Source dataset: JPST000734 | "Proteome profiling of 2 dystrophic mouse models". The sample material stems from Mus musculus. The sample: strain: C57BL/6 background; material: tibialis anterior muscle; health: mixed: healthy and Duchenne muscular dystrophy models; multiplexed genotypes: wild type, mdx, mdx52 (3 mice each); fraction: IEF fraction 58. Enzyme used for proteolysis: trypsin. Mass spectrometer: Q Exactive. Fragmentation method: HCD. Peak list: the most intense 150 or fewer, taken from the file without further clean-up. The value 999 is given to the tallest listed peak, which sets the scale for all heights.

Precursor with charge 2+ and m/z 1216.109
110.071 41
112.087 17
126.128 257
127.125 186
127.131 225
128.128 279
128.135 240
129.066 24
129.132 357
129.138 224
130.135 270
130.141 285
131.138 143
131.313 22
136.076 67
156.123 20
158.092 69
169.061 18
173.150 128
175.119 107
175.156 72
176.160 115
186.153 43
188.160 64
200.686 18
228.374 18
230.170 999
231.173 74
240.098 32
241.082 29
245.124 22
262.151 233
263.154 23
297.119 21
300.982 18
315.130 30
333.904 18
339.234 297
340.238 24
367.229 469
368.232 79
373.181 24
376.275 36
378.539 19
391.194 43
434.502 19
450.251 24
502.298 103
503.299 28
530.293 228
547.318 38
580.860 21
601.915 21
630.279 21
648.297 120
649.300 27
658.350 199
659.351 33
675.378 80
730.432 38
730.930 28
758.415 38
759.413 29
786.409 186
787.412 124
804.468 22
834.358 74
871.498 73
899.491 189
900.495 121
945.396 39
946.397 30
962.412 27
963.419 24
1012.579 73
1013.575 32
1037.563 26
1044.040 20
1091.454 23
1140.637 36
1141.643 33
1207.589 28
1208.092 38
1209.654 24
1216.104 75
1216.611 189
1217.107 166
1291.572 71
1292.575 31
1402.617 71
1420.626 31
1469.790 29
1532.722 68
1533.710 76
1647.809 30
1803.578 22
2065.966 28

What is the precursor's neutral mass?
2430.203 Da, the result of (m/z minus 1.00728) times 2.

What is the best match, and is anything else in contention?
1. (+229.16)-HYQQLLQSLEQGEQEESR	99%

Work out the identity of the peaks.
110.07 -> immonium H | 112.09 -> immonium R-NH3 | 126.13 -> tag reporter | 127.13 -> tag reporter | 127.13 -> tag reporter | 128.13 -> tag reporter | 128.14 -> tag reporter | 129.13 -> tag reporter | 129.14 -> tag reporter | 130.14 -> tag reporter | 130.14 -> tag reporter | 131.14 -> tag reporter | 136.08 -> immonium Y | 158.09 -> y1-NH3 | 175.12 -> y1 | 230.17 -> whole tag | 231.17 -> whole tag M+1 | 245.12 -> y2-NH3 | 262.15 -> y2 | 263.15 -> y2 M+1 | 297.12 -> internal-EQG-H2O | 315.13 -> internal-EQG | 339.23 -> a1 | 340.24 -> a1 M+1 | 367.23 -> b1 | 368.23 -> b1 M+1 | 373.18 -> y3-H2O | 391.19 -> y3 | 502.30 -> a2 | 503.30 -> a2 M+1 | 530.29 -> b2 | 630.28 -> y5-H2O | 648.30 -> y5 | 649.30 -> y5 M+1 | 658.35 -> b3 | 659.35 -> b3 M+1 | 758.42 -> a4 | 759.41 -> a4 M+1 | 786.41 -> b4 | 787.41 -> b4 M+1 | 834.36 -> y7 | 871.50 -> a5 | 899.49 -> b5 | 900.50 -> b5 M+1 | 945.40 -> y8-NH3 | 946.40 -> y8-NH3 M+1 | 962.41 -> y8 | 963.42 -> y8 M+1 | 1012.58 -> b6 | 1013.58 -> b6 M+1 | 1091.45 -> y9 | 1140.64 -> b7 | 1141.64 -> b7 M+1 | 1207.59 -> precursor-NH3++ | 1208.09 -> precursor-NH3++ M+1 | 1209.65 -> b8-H2O | 1216.10 -> precursor++ | 1216.61 -> precursor++ M+1 | 1217.11 -> precursor++ M+2 | 1291.57 -> y11 | 1292.58 -> y11 M+1 | 1402.62 -> y12-NH3 | 1469.79 -> b10 | 1532.72 -> y13

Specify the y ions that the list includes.
y1, y2, y3, y5, y7, y8, y9, y11 and y13.

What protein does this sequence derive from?
Plectin (Plec, Q9QXS1), residues 1109 to 1126.

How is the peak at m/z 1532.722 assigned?
The ion y13 gives the peak at m/z 1532.722; it corresponds to the last 13 residues (LQSLEQGEQEESR), charge 1+.